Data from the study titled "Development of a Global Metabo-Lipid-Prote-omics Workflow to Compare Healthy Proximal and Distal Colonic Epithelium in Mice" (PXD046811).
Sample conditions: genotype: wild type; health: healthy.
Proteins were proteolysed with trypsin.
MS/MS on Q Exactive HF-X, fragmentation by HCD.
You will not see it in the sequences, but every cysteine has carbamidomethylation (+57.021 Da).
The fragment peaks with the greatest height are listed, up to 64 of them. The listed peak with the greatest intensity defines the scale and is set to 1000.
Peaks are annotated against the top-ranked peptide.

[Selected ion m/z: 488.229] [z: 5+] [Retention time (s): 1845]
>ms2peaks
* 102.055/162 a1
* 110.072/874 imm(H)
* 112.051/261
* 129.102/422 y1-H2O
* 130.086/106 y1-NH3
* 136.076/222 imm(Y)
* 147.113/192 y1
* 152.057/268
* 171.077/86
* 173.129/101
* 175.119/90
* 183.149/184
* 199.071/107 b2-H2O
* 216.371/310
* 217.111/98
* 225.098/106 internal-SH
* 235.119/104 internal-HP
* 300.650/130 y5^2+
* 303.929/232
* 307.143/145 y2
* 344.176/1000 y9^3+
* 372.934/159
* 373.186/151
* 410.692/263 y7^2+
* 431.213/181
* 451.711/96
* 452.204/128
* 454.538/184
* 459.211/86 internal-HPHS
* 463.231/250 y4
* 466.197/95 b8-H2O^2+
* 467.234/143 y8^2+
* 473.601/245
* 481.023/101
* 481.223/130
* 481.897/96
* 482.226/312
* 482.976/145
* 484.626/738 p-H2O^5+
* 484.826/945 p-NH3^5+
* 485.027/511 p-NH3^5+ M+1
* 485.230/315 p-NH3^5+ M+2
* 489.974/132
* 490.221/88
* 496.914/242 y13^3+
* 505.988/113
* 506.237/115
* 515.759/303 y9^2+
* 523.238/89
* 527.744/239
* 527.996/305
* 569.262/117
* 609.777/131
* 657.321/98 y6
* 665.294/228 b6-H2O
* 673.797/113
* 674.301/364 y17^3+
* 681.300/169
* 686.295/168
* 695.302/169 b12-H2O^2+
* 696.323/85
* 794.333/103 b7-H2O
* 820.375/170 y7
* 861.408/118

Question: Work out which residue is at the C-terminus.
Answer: Lysine (K)

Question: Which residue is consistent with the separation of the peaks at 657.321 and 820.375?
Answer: The distance between the peaks is 163.054, which fits the residue mass of tyrosine (Y), 163.063.

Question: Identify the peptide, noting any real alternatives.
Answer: ESLSHEEHPHSHPLYGHGVCK, 0.99